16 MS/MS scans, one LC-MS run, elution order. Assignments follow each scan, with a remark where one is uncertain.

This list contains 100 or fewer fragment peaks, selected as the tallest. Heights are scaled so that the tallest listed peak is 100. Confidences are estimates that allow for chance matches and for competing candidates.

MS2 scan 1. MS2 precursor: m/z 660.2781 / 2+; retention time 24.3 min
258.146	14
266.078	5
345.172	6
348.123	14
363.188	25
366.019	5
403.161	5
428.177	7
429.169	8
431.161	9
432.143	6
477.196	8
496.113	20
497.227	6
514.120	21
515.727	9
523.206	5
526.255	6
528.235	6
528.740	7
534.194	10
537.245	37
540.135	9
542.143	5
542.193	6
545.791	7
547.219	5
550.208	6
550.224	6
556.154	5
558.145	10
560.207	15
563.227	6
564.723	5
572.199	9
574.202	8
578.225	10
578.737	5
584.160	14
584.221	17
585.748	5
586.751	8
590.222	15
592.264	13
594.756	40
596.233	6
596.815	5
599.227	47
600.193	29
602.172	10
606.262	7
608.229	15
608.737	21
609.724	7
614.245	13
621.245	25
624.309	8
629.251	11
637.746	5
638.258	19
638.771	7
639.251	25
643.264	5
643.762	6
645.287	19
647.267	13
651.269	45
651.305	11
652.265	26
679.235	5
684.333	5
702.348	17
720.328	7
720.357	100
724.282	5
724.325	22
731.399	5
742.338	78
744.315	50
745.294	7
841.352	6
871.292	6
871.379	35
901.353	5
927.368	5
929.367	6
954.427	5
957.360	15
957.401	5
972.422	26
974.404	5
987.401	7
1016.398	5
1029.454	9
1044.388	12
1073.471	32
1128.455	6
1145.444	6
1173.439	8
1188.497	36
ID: MDTTEPPYSEK with a sodium ion in place of a proton (+21.982 Da) (unlocalised) - highly likely
Assigned peaks:
258.146  y2-H2O
345.172  y3-H2O
348.123  b3
363.188  y3
431.161  b4-H2O
477.196  internal-PYSE
526.255  y4
528.235  y9-H2O 2+
528.740  y9-H2O 2+ isotope
537.245  y9 2+
572.199  a5
585.748  y10-H2O 2+
594.756  y10 2+
600.193  b5
651.269  prec-H2O 2+
679.235  b6-H2O
702.348  y6-H2O
720.357  y6
871.379  y7
929.367  a8
954.427  y8-H2O
957.360  b8
972.422  y8
1016.398  a9
1044.388  b9
1073.471  y9
1145.444  a10
1173.439  b10
1188.497  y10

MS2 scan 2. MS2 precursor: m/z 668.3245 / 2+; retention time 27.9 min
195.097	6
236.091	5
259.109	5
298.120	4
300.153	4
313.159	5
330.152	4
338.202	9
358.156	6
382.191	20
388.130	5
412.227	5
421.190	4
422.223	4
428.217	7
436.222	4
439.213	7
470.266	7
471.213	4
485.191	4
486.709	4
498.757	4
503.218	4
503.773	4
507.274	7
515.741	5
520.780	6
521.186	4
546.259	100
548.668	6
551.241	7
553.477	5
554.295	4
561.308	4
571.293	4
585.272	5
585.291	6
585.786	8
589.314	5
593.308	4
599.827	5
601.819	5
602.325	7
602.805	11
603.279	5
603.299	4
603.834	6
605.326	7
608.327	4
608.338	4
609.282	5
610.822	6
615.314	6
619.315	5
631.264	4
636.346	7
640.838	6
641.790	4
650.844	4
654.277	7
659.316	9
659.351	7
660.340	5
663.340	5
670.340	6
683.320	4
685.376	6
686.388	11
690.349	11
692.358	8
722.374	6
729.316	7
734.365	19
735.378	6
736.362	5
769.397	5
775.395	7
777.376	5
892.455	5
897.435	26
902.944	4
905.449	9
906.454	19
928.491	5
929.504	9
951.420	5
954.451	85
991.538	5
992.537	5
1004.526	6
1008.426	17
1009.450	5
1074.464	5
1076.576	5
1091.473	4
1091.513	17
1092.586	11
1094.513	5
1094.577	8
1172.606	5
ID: MLHGYEE[+14.0157]SLSR - more likely than not; or MLHGYE[+14.0157]ESLSR - less likely; or MLHGYEESLSR[+14.0157] - less likely
The doubt is over which residue is modified.
Assigned peaks (first sequence):
382.191  b3
439.213  b4
546.259  y9 2+
602.805  y10 2+
605.326  y5
659.316  prec-H2O 2+
734.365  y6
897.435  y7
954.451  y8
1091.513  y9

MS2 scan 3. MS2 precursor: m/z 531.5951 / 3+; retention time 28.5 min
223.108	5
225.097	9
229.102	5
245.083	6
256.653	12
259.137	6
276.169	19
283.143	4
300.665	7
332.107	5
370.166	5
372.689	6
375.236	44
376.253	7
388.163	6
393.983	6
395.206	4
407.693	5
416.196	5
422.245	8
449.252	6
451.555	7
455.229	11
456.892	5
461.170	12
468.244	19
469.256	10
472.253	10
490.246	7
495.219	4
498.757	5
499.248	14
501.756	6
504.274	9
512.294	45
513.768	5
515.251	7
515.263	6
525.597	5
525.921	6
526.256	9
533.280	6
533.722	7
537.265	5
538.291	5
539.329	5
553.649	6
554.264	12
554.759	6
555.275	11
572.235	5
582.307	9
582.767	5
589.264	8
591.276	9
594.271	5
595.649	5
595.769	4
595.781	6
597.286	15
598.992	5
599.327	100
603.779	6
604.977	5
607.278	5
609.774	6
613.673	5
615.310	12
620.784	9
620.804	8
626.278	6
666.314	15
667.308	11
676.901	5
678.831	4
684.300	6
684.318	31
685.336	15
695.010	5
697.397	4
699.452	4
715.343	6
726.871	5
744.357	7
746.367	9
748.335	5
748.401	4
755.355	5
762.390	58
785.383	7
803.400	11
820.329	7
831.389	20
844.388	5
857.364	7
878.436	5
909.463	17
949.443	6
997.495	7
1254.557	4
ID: unidentified

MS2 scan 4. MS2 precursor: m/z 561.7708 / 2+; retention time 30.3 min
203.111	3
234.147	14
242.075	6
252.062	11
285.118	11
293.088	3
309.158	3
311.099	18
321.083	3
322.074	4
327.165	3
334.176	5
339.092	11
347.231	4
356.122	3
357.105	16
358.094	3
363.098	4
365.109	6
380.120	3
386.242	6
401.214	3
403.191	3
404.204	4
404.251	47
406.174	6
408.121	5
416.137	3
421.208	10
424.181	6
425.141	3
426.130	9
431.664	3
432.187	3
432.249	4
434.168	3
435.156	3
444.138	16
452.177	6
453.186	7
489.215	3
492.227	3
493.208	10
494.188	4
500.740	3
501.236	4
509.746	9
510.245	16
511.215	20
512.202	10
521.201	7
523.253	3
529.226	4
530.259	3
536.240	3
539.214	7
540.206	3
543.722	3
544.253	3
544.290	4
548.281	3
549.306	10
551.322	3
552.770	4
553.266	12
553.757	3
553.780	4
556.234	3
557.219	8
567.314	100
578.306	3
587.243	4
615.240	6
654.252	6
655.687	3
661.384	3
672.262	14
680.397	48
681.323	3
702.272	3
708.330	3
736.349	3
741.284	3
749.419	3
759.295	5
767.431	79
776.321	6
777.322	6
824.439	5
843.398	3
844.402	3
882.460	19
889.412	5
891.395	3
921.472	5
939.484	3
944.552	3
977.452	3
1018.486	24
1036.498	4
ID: S[-18.0106]NGDSLYGLSK - highly likely
Matched intensity: 51%
Assigned peaks:
234.147  y2
334.176  internal-LYG
339.092  b4-NH3
347.231  y3
356.122  b4
386.242  y4-H2O
404.251  y4
421.208  internal-SLYG
425.141  b5-H2O
426.130  b5-NH3
539.214  b6-NH3
549.306  y5-H2O
552.770  prec-H2O 2+
553.266  prec-NH3 2+
556.234  b6
567.314  y5
680.397  y6
702.272  b7-NH3
749.419  y7-H2O
759.295  b8-NH3
767.431  y7
776.321  b8
882.460  y8
889.412  b9
921.472  y9-H2O
939.484  y9
1036.498  y10-NH3

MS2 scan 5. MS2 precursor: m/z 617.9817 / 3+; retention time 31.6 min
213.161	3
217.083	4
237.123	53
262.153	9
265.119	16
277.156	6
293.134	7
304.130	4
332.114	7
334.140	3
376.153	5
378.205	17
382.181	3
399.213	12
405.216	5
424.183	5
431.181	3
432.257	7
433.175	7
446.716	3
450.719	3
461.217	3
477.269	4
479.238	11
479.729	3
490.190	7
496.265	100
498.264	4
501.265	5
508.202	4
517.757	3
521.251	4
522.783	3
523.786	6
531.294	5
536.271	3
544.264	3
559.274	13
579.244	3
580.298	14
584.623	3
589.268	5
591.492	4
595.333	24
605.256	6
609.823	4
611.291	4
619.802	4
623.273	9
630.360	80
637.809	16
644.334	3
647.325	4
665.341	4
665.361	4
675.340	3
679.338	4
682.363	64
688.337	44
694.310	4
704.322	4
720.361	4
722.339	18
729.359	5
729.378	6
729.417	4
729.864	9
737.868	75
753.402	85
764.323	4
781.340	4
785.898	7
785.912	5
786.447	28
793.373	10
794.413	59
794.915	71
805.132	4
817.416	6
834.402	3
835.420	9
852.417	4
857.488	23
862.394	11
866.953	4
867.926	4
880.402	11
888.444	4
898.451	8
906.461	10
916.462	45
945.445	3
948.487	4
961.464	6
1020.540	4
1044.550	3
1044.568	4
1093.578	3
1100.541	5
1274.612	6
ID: TYIVTDDKYASVPHSR - more likely than not
Assigned peaks:
213.161  internal-IV
217.083  internal-TD
237.123  a2
262.153  y2
265.119  b2
277.156  internal-YI
378.205  b3
382.181  y3-NH3
399.213  y3
431.181  internal-VTDD
477.269  b4
479.238  y4-NH3
496.265  y4
522.783  y9 2+
580.298  y10 2+
595.333  y5
637.809  y11 2+
665.341  y6-NH3
675.340  b6-H2O
679.338  y12-H2O 2+
682.363  y6
688.337  y12 2+
729.359  y13-NH3 2+
729.864  y13-NH3 2+ isotope
737.868  y13 2+
753.402  y7
785.898  y14-NH3 2+
794.413  y14 2+
794.915  y14 2+ isotope
898.451  y8-H2O
916.462  y8
1044.550  y9
1274.612  y11

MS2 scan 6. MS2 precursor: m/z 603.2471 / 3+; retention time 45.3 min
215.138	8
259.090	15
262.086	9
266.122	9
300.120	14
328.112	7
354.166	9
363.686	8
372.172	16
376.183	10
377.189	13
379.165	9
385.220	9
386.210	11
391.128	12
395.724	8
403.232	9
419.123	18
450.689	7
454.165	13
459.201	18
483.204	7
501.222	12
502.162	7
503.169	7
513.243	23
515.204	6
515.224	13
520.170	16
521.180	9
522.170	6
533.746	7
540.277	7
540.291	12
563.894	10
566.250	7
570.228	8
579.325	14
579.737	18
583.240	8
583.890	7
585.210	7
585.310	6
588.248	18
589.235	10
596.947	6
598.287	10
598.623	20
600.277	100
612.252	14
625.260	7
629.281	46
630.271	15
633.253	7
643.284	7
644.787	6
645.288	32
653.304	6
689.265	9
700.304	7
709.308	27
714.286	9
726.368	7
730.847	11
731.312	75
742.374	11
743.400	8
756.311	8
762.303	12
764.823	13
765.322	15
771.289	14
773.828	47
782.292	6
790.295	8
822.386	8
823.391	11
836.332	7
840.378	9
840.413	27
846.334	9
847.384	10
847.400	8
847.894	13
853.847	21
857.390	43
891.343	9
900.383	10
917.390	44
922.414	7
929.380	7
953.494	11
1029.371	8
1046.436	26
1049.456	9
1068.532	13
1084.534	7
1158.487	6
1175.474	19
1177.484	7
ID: TC[+57.0215]EEIEEWMSHNS[+27.9949]K - highly likely
Matched intensity: 47%
Assigned peaks:
259.090  internal-EE
262.086  b2
376.183  y3
391.128  b3
419.123  internal-C[+57.0215]EE
450.689  y7-NH3 2+
454.165  internal-SHNS[+27.9949]
459.201  y7 2+
501.222  internal-EEIE
502.162  b4-H2O
513.243  y4
515.204  y8-NH3 2+
520.170  b4
579.737  y9-NH3 2+
583.240  y5-NH3
588.248  y9 2+
600.277  y5
633.253  b5
644.787  y10 2+
700.304  y11-H2O 2+
709.308  y11 2+
714.286  y6-NH3
731.312  y6
762.303  b6
764.823  y12-H2O 2+
765.322  y12-NH3 2+
773.828  y12 2+
853.847  y13 2+
891.343  b7
917.390  y7
1046.436  y8
1175.474  y9

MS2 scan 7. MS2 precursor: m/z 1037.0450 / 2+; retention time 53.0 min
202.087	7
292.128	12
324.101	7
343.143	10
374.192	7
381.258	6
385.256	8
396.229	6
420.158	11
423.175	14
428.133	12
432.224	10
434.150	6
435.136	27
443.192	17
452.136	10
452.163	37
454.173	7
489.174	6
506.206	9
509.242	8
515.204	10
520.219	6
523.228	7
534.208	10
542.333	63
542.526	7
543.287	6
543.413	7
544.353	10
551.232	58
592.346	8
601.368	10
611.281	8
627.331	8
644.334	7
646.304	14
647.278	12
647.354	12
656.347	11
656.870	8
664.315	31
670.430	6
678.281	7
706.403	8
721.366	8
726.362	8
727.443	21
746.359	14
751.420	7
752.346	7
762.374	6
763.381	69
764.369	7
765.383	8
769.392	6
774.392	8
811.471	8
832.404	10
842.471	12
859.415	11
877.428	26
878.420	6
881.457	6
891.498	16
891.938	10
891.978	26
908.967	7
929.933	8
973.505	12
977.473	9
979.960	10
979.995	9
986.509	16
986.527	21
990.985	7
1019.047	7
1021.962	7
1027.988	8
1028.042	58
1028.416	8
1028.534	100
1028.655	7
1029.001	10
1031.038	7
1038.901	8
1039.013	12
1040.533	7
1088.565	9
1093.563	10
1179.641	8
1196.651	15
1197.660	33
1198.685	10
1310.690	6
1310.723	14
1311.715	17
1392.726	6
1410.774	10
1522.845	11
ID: QYC[+57.0215]VILD[+14.0157]PVEDGKPQLGK - about even; or QYC[+57.0215]VILDPVE[+14.0157]DGKPQLGK - less likely; or QYC[+57.0215]VILDPVED[+14.0157]GKPQLGK - less likely
The doubt is over which residue is modified.
Assigned peaks (first sequence):
292.128  b2
396.229  internal-PQLG
423.175  internal-YC[+57.0215]V
434.150  b3-H2O
435.136  b3-NH3
452.163  b3
534.208  b4-NH3
542.333  y5
551.232  b4
646.304  b5-H2O
647.278  b5-NH3
664.315  b5
670.430  y6
727.443  y7
811.471  y15 2+
842.471  y8
891.498  y16 2+
1028.042  prec-H2O 2+
1028.534  prec-NH3 2+
1392.726  y13-NH3
1522.845  y14

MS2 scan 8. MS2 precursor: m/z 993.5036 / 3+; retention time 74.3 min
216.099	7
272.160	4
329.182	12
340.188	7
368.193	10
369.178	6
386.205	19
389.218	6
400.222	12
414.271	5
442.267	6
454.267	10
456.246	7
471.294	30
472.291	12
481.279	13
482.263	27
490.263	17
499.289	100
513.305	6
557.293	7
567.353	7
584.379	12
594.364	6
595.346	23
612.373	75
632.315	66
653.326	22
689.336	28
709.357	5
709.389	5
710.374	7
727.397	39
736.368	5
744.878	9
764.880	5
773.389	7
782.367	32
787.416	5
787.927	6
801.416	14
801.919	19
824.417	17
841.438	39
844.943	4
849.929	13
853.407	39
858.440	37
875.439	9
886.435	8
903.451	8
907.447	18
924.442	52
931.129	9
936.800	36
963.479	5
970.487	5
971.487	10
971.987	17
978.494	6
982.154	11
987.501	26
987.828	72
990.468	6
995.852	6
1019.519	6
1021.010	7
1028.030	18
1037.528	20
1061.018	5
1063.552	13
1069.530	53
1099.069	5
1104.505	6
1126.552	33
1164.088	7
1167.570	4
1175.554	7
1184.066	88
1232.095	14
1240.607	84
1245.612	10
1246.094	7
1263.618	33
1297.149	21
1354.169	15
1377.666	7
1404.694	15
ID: AVANLID[+57.0215]SPNIDHALNPEIAAEYTQNK - more likely than not
Assigned peaks:
340.188  internal-PEI
389.218  y3
482.263  internal-PEIAA
490.263  y4
632.315  y11 2+
653.326  y5
689.336  y12 2+
709.357  b13 2+
736.368  b14-NH3 2+
744.878  b14 2+
782.367  y6
801.416  b15 2+
801.919  b15 2+ isotope
824.417  b8-NH3
841.438  b8
849.929  y15 2+
853.407  y7
858.440  b16 2+
907.447  y16 2+
924.442  y8
936.800  y25 3+
971.487  b18 2+
971.987  b18 2+ isotope
987.501  prec-H2O 3+
987.828  prec-NH3 3+
1019.519  y9-H2O
1021.010  y18 2+
1028.030  b19 2+
1037.528  y9
1061.018  y19-NH3 2+
1063.552  b20 2+
1069.530  y19 2+
1099.069  b21 2+
1245.612  y11-H2O
1263.618  y11
1377.666  y12
1404.694  y25 2+

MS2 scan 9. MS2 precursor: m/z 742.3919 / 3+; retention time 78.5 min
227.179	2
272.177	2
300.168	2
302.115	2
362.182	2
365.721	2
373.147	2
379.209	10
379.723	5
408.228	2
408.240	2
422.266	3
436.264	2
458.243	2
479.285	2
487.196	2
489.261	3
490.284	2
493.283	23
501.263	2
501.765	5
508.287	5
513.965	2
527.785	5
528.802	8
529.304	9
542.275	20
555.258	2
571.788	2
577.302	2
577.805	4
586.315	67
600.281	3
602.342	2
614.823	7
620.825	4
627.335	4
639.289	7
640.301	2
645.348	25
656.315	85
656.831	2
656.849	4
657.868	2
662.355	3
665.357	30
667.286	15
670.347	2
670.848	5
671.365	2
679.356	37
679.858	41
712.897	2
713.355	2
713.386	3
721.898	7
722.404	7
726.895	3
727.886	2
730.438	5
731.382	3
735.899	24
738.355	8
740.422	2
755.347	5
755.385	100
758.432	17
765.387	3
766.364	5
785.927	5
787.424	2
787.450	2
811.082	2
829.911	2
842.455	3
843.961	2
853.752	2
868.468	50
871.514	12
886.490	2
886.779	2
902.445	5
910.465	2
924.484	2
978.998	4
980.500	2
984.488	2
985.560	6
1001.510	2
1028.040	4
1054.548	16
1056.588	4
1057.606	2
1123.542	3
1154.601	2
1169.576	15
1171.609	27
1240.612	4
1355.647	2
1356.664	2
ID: AVVHTHLLNADWLVNYFGR - more likely than not
Assigned peaks:
302.115  internal-DW
362.182  y3-NH3
379.209  y3
379.723  b7 2+
436.264  b8 2+
487.196  internal-NADW
489.261  internal-HTHL
493.283  b9 2+
508.287  b5
528.802  b10 2+
529.304  b10 2+ isotope
542.275  y4
577.805  b11-NH3 2+
586.315  b11 2+
627.335  b6-H2O
639.289  y5-NH3
645.348  b6
656.315  y5
670.347  b12-H2O 2+
670.848  b12-NH3 2+
679.356  b12 2+
679.858  b12 2+ isotope
726.895  b13-H2O 2+
730.438  a7
735.899  b13 2+
738.355  y6-NH3
740.422  b7-H2O
755.385  y6
758.432  b7
842.455  b15 2+
868.468  y7
871.514  b8
985.560  b9
1028.040  y17 2+
1054.548  y8
1056.588  b10
1154.601  b11-NH3
1169.576  y9
1240.612  y10

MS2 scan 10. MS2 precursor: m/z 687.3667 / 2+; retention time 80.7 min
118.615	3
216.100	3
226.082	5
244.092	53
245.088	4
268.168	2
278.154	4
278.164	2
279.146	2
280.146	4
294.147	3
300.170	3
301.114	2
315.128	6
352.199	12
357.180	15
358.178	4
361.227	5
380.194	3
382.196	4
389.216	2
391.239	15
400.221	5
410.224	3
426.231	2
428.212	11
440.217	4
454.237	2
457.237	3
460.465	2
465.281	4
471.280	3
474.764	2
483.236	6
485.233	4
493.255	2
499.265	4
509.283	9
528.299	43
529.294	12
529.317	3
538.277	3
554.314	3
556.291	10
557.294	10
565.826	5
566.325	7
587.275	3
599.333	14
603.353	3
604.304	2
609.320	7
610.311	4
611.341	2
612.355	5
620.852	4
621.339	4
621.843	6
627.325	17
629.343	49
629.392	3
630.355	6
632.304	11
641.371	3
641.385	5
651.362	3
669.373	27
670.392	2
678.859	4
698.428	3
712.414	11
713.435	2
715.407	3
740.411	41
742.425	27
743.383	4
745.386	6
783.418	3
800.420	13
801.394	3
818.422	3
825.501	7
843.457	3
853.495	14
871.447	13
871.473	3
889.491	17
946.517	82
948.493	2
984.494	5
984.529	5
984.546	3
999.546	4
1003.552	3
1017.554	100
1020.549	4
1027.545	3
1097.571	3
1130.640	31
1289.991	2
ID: NQ[+0.9840]IAGFITHLMK - about even; or N[+0.9840]QIAGFITHLMK - about even
The doubt is over which residue is modified.
Assigned peaks (first sequence):
216.100  a2
226.082  b2-H2O
244.092  b2
278.154  y2
352.199  internal-ITH
357.180  b3
389.216  internal-IAGF
391.239  y3
400.221  a4
428.212  b4
457.237  a5
465.281  internal-ITHL
483.236  b9-H2O 2+
485.233  b5
499.265  internal-FITH
509.283  y9 2+
528.299  y4
565.826  y10 2+
566.325  y10 2+ isotope
611.341  y5-H2O
621.339  y11-H2O 2+
621.843  y11-NH3 2+
629.343  y5
630.355  y11 2+
632.304  b6
678.859  prec-NH3 2+
742.425  y6
745.386  b7
871.473  y7-H2O
889.491  y7
946.517  y8
999.546  y9-H2O
1017.554  y9
1130.640  y10

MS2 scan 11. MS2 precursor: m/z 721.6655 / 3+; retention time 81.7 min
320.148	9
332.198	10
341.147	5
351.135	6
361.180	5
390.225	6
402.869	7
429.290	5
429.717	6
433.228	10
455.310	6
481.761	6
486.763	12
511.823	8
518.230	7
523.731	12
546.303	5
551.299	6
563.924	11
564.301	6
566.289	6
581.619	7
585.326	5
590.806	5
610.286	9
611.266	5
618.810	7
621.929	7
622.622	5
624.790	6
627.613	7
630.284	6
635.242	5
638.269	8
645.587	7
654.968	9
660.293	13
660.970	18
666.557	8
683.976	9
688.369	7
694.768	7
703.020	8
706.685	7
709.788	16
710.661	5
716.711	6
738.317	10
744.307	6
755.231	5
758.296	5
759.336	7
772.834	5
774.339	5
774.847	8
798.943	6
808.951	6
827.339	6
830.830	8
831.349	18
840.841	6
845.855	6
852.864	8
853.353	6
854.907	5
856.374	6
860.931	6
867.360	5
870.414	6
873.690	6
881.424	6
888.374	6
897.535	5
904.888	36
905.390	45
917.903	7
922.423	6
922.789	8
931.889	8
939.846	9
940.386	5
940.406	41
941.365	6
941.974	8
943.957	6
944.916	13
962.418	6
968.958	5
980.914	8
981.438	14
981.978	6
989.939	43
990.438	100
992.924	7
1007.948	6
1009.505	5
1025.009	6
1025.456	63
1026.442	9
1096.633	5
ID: LAVAFDLYDISNDGQIDQK with a calcium ion in place of two protons (+37.947 Da); the site is not settled - less likely
Assigned peaks:
660.293  y17 3+
683.976  y18 3+
688.369  y6
831.349  y14 2+
904.888  y15 2+
905.390  y15 2+ isotope
931.889  y16-NH3 2+
940.406  y16 2+
981.438  y17-NH3 2+
989.939  y17 2+
990.438  y17 2+ isotope
1025.456  y18 2+

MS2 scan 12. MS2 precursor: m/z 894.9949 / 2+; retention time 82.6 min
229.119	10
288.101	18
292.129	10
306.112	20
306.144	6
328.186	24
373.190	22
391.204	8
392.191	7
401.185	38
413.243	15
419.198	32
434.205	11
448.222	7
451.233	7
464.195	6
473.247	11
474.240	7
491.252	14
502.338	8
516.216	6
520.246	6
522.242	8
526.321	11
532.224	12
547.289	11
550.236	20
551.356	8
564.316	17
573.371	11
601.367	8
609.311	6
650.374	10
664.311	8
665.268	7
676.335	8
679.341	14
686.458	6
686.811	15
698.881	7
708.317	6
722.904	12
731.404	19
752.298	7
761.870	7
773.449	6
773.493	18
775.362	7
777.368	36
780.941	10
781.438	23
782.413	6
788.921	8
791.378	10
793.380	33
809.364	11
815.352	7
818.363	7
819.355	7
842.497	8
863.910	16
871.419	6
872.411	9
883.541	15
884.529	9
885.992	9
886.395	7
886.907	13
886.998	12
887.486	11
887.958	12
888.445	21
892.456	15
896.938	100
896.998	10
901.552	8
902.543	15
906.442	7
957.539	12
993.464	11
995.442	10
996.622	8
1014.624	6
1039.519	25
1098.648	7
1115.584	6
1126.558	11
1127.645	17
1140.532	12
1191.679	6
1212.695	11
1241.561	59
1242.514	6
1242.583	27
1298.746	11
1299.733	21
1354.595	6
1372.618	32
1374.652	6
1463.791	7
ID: EVVYS[-18.0106]NTIQSLATIIR - more likely than not; or EVVYSNT[-18.0106]IQSLATIIR - less likely
The doubt is over which residue is modified.
Assigned peaks (first sequence):
229.119  b2
328.186  b3
473.247  b4-H2O
491.252  b4
502.338  y4
573.371  y5
686.458  y6
722.904  y13-NH3 2+
731.404  y13 2+
773.493  y7
775.362  b7
780.941  y14 2+
871.419  b8-NH3
883.541  y8-H2O
884.529  y8-NH3
885.992  prec-H2O 2+
888.445  b8
901.552  y8
996.622  y9-H2O
1014.624  y9
1098.648  y10-NH3
1212.695  y11-NH3
1298.746  y12

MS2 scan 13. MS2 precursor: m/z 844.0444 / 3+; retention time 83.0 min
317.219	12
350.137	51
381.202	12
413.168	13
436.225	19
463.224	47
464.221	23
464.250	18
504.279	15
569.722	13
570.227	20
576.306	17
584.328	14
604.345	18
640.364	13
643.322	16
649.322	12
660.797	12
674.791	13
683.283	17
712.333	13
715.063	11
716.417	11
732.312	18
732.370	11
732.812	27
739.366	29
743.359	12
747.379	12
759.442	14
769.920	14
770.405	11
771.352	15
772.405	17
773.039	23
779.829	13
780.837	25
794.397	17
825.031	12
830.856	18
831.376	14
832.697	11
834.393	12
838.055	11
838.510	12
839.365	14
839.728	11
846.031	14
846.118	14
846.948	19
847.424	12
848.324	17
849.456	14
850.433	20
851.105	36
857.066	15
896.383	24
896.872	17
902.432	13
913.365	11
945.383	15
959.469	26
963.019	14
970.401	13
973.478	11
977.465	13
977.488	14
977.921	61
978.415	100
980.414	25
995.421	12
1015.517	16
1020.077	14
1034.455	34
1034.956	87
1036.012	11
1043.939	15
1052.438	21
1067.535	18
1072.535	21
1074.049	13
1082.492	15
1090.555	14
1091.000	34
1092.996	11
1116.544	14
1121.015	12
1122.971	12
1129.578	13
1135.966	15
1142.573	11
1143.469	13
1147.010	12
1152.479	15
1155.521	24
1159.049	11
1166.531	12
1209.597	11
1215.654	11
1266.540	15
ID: GYEIIYMTEPIDEYC[+57.0215]VQQLK and a calcium ion in place of two protons (+37.947 Da), position not fixed by the fragments - about even
Assigned peaks:
350.137  b3
463.224  b4
576.306  b5
739.366  b6
830.856  y13 2+
838.055  prec-H2O 3+
896.383  y14 2+
977.921  y15 2+
978.415  y15 2+ isotope
1034.455  y16 2+
1067.535  y8
1082.492  y17-NH3 2+
1091.000  y17 2+
1147.010  y18-NH3 2+
1155.521  y18 2+

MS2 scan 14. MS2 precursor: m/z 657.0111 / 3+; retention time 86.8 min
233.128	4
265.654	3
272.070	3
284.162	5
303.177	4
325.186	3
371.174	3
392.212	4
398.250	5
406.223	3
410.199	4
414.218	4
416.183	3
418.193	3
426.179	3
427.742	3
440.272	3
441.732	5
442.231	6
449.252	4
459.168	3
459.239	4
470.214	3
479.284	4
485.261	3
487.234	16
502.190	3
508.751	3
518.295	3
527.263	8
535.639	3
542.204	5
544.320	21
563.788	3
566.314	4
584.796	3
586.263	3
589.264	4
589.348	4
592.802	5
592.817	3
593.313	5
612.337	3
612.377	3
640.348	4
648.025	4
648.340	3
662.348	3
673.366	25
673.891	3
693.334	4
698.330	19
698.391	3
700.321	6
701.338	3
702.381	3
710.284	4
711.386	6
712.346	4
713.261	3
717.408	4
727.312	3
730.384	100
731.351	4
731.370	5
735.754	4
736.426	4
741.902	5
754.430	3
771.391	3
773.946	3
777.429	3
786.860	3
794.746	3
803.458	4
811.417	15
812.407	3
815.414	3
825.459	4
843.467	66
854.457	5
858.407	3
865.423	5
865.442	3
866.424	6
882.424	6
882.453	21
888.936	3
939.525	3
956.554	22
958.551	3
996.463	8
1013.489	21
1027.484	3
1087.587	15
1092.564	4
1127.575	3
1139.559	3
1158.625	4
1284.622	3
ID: MGQVAPNLAMLIGE[+14.0157]QVGAR - less likely; or MGQVAPNLAMLIGEQVGAR[+14.0157] - less likely
The doubt is over which residue is modified.
Assigned peaks (first sequence):
265.654  y5 2+
303.177  y3
325.186  internal-PNL
442.231  internal-IGE[+14.0157]Q
459.239  a5
470.214  b5-NH3
487.234  b5
527.263  internal-PNLAM
640.348  internal-PNLAML
673.366  y6
698.330  b7
730.384  y7
741.902  y14 2+
777.429  y15 2+
811.417  b8
825.459  y8-H2O
843.467  y8
854.457  a9
865.423  b9-NH3
882.453  b9
939.525  y9-NH3
956.554  y9
996.463  b10-NH3
1013.489  b10
1087.587  y10
1158.625  y11

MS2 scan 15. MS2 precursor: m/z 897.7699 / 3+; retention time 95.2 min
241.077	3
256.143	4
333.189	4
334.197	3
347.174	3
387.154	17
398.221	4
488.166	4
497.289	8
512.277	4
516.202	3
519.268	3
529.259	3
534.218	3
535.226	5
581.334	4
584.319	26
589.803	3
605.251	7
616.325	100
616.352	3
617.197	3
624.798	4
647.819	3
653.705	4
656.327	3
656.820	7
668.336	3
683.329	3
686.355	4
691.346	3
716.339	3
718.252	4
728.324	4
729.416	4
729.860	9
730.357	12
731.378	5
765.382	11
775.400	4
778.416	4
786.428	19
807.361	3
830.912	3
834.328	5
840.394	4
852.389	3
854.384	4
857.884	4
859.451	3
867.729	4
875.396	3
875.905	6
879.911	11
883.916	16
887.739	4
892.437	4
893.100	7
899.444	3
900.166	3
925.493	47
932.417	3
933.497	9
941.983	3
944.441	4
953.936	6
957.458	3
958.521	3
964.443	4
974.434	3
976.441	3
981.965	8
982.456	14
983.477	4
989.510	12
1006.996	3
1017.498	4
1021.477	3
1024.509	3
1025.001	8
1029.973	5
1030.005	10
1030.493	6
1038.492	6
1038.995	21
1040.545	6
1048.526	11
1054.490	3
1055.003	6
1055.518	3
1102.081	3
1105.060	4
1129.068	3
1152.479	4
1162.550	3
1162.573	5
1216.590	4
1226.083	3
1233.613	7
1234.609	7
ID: no peptide assigned

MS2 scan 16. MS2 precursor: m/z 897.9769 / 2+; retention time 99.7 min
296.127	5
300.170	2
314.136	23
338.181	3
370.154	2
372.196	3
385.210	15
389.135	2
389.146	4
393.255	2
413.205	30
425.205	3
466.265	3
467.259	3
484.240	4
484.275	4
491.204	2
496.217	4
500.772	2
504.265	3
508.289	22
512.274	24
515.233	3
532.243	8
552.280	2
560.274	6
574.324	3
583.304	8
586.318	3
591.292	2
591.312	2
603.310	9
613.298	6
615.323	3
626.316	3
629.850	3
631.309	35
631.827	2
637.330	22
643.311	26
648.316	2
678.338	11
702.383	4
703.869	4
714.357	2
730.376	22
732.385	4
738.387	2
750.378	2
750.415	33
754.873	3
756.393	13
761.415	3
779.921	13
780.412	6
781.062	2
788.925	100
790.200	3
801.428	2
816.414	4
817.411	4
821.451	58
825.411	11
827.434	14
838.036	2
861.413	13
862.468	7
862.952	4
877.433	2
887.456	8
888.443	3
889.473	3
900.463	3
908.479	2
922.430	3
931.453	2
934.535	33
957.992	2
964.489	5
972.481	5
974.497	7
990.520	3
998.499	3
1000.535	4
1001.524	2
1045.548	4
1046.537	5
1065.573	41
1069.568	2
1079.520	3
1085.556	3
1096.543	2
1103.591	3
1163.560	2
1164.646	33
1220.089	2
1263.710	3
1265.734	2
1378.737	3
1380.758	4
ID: none found

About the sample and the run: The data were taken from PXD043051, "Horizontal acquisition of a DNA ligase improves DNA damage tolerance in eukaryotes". Biological source: Adineta vaga. Experimental condition: material: whole animal soluble protein extract. Peptides were produced with trypsin as the protease. MS/MS acquired on timsTOF Pro.